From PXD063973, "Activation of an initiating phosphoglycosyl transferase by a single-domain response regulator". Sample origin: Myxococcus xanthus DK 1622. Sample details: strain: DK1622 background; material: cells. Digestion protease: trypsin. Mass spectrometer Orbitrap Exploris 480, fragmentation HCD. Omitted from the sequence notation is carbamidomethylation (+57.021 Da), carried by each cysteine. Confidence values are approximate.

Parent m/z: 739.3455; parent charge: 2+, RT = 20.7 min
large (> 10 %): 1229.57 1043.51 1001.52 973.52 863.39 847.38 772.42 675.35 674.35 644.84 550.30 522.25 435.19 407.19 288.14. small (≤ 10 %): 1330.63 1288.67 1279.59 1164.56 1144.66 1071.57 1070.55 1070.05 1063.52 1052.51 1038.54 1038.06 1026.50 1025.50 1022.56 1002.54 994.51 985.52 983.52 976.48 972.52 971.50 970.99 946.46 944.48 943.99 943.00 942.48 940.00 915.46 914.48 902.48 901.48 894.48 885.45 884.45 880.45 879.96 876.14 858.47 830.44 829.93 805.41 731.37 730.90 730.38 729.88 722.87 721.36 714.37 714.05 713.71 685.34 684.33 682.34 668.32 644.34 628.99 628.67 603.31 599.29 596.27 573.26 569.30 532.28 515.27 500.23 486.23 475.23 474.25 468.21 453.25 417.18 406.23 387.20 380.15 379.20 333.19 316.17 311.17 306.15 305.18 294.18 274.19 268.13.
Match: FTGEPVYDYTSAK
Probability: 0.99
Alternative assignments: none close
Modified residues: none
Monoisotopic mass: 1476.6773 Da
Share of listed intensity explained: 35%
Protein: Glutamate-1-semialdehyde 2,1-aminomutase (hemL, Q1DFA7)
Organism: Myxococcus xanthus
Specificity: one end was not made by the enzyme
Stretches of unproven order: S11-K13
Interpreted peaks: 288.14 b3-H2O, 305.18 y3, 306.15 b3, 380.15 int DYT, 406.23 y4, 407.19 a4, 417.18 b4-H2O, 435.19 b4, 522.25 y9^2+, 569.30 y5, 684.33 y6, 847.38 y7, 946.46 y8, 1025.50 y9-H2O, 1026.50 y9-NH3, 1043.51 y9, 1229.57 y11, 1330.63 y12